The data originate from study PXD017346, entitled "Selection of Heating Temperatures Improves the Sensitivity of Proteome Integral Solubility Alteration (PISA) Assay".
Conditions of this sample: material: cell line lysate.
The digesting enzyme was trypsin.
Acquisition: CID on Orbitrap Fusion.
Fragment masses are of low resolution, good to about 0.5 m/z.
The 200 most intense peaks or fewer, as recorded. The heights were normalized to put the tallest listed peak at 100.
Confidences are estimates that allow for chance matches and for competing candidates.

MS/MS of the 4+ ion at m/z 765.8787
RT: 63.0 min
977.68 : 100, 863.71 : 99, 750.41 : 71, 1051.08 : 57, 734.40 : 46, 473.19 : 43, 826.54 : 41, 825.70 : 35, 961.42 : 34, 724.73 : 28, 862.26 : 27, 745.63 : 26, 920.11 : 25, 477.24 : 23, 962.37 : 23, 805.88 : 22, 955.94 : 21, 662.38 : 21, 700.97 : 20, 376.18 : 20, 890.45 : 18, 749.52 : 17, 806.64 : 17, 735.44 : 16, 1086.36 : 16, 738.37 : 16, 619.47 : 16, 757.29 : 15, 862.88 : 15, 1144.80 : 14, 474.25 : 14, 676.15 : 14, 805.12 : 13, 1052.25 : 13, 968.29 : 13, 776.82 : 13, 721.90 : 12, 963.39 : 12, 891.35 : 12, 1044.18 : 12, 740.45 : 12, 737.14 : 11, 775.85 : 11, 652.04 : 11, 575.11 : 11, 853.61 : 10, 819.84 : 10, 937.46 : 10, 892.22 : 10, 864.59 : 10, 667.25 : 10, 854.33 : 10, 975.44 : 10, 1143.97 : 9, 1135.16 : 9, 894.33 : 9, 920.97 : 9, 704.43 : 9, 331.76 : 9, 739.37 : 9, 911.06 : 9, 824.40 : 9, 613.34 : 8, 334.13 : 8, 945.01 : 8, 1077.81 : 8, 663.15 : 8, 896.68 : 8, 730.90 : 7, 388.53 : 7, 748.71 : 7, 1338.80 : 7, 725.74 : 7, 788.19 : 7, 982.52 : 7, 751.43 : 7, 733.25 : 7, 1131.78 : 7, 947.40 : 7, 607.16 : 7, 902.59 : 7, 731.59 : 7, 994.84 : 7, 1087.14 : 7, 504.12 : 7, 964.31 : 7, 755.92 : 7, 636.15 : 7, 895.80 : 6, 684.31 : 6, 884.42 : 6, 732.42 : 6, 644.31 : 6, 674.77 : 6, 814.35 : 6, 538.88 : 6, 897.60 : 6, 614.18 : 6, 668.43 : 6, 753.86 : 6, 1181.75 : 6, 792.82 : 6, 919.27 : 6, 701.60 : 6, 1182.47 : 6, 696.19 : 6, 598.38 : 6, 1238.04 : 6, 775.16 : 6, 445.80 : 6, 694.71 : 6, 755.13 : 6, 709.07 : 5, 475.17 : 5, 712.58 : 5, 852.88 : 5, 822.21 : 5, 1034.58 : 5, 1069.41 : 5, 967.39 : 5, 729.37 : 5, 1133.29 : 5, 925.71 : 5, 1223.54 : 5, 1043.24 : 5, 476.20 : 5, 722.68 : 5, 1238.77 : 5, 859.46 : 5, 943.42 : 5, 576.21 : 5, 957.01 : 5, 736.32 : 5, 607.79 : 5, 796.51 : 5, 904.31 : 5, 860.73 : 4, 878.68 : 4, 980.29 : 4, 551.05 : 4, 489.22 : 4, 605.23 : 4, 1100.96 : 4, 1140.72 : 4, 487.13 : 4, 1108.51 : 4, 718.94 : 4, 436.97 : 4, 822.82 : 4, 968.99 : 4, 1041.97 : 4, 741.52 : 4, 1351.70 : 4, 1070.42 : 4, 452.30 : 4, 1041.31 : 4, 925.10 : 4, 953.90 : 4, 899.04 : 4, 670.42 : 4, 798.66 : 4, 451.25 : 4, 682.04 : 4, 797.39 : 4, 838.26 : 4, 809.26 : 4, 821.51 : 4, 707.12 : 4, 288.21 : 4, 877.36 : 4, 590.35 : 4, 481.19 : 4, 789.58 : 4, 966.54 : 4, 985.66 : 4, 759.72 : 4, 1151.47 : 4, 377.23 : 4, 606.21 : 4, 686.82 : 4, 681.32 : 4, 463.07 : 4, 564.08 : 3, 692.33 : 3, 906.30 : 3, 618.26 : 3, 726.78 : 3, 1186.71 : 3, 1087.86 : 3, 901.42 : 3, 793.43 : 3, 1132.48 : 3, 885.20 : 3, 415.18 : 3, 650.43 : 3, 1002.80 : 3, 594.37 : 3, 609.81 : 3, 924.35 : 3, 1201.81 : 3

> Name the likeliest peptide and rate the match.
[+229.1629]-VM[+15.9949]EGLDAFDDLMQHTHIQPWYLR, 99%

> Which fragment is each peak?
mz,ion
288.21,y2
451.25,y3
605.23,b3
662.38,b4
700.97,y16³⁺
734.40,y5
735.44,y5+i
805.88,y12²⁺
890.45,b6
891.35,b6+i
961.42,b7
962.37,b7+i
975.44,y7 or b15²⁺
1086.36,y17²⁺
1108.51,b8
1223.54,b9

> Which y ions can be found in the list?
y2, y3, y5, y12, y16 and y17.